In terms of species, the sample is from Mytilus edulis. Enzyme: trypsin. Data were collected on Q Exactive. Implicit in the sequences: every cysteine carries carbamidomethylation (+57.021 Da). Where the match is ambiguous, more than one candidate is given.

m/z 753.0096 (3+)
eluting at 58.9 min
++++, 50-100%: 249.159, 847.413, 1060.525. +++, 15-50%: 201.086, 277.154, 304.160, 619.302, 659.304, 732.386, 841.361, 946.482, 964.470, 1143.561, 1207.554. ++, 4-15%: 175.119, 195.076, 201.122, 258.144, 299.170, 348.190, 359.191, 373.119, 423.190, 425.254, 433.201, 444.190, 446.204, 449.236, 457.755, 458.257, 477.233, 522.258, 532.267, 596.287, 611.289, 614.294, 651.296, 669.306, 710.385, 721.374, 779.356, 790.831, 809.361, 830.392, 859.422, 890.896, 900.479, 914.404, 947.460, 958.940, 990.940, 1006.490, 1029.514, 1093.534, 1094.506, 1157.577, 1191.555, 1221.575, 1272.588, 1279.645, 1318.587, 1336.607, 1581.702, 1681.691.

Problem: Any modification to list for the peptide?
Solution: Yes, this peptide has oxidation on M18.

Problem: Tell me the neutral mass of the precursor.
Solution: By the relation M = (m/z − 1.00728) × 3, M is 2256.007 Da.

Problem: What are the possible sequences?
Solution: YLAEVTDEDGAEGKQEVM[Oxidation]EK 99%

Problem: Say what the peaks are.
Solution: 249.159 (a2+) | 258.144 (y2-H2O+) | 277.154 (b2+) | 348.190 (b3+) | 359.191 (y3-CH4SO+) | 423.190 (y3+) | 449.236 (a4+) | 458.257 (y4-CH4SO+) | 477.233 (b4+) | 522.258 (y4+) | 611.289 (y11++) | 651.296 (y5+) | 779.356 (y6+) | 790.831 (y14++) | 809.361 (y15-CH4SO++) | 841.361 (y15++) | 890.896 (y16++) | 900.479 (y8-CH4SO+) | 958.940 (y18-CH4SO++) | 964.470 (y8+) | 990.940 (y18++) | 1029.514 (y9-CH4SO+) | 1157.577 (y11-CH4SO+) | 1221.575 (y11+) | 1318.587 (y12-H2O+) | 1336.607 (y12+)
Likely co-fragmented peptide: VAQM[Oxidation]NVDLSVEER (2+, m/z 753.37): 175.119 (y1+) | 299.170 (b3+) | 304.160 (y2+) | 433.201 (y3+) | 446.204 (b4+) | 532.267 (y4+) | 619.302 (y5+) | 732.386 (y6+) | 847.413 (y7+) | 946.482 (y8+) | 1060.525 (y9+) | 1207.554 (y10+)